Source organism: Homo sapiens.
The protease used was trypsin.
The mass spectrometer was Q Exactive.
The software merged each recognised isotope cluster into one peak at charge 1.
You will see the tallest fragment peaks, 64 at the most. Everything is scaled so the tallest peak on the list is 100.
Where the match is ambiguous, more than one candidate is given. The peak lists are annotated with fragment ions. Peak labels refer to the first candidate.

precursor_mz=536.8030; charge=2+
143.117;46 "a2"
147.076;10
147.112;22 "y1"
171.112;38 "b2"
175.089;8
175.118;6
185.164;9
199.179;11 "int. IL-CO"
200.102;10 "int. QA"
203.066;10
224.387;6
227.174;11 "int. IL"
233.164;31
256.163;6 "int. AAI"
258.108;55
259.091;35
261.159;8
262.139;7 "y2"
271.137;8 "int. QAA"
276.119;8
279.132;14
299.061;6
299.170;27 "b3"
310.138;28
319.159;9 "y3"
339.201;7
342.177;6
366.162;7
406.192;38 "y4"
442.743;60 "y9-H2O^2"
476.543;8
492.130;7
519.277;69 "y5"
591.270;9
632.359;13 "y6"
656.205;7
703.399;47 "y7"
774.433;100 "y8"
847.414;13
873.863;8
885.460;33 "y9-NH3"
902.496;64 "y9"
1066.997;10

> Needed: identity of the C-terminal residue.
K = lysine.

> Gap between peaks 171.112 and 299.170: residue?
gap=128.058; residue=glutamine (Q); residue mass=128.059

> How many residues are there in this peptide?
11 residues.

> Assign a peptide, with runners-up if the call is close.
AVQAAILSGDK
Estimated confidence: 99%

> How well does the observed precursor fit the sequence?
Expected m/z 536.8035; deviation -0.9 ppm.

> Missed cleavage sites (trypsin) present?
No.